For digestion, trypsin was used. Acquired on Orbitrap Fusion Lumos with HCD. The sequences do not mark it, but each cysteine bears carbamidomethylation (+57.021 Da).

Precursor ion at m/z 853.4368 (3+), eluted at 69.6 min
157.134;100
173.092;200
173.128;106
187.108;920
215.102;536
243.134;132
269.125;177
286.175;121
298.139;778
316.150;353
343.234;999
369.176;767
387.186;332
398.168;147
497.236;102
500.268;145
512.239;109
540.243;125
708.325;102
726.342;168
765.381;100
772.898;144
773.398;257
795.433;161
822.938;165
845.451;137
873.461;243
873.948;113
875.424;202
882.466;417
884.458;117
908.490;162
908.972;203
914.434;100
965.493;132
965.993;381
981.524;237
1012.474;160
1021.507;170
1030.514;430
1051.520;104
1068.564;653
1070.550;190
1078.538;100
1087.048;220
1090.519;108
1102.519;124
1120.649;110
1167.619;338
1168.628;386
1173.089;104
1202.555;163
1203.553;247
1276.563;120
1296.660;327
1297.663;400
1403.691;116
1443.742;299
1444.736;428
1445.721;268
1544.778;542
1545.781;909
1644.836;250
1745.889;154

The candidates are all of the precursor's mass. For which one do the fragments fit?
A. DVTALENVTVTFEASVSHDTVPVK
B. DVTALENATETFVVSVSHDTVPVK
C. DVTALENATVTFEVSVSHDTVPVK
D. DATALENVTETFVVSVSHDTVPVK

C fits best. b and y ions matched to peaks: 11 for A, 12 for B, 16 for C and 6 for D.

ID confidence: very high, 99%
Peaks accounted for:
| m/z | ion |
|---|---|
| 173.092 | internal TA |
| 187.108 | a2 |
| 215.102 | b2 |
| 243.134 | internal LE |
| 286.175 | internal TAL |
| 298.139 | b3-H2O |
| 316.150 | b3 |
| 343.234 | y3 |
| 369.176 | b4-H2O |
| 387.186 | b4 |
| 500.268 | b5 |
| 726.342 | b7-NH3 |
| 772.898 | y14^2 |
| 773.398 | y14^2+i |
| 795.433 | y7 |
| 882.466 | y8 |
| 908.490 | y17^2 |
| 965.493 | y18^2 |
| 981.524 | y9 |
| 1021.507 | y19-NH3^2 |
| 1068.564 | y10 |
| 1167.619 | y11 |
| 1168.628 | y11+i |
| 1296.660 | y12 |
| 1297.663 | y12+i |
| 1443.742 | y13 |
| 1444.736 | y13+i |
| 1544.778 | y14 |
| 1545.781 | y14+i |